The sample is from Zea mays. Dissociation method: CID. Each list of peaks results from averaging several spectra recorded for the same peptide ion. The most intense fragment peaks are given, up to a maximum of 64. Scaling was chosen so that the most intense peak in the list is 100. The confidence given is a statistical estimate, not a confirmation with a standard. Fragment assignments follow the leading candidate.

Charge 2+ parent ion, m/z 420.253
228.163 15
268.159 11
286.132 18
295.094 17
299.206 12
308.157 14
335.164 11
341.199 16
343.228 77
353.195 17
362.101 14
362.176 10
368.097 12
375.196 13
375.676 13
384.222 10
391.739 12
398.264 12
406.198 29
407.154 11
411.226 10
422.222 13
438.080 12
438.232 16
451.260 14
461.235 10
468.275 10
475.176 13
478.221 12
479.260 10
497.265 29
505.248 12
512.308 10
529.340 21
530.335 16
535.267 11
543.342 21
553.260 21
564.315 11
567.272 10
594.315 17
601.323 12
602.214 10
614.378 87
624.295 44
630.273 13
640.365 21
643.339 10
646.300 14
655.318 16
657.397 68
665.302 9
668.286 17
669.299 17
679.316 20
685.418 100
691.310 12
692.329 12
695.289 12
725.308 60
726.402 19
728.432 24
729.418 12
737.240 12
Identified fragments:
| m/z | ion |
|---|---|
| 343.228 | y3 +PVK |
| 543.342 | y5 +TV |
| 614.378 | y6 +A |
| 685.418 | y7 +A |
| 391.739 | y8++ +P |
| 497.265 | b6 |
| 594.315 | b7 +P |
| 228.163 | y2-H2O |
| 479.260 | b6-H2O |
Top hit: GPAATVPVK
Est. probability: 99%
Modifications: none
Share of listed intensity explained: 29%
Cleavages seen: 6 of 8
Residues whose order the peaks leave open: T5-V6, V8-K9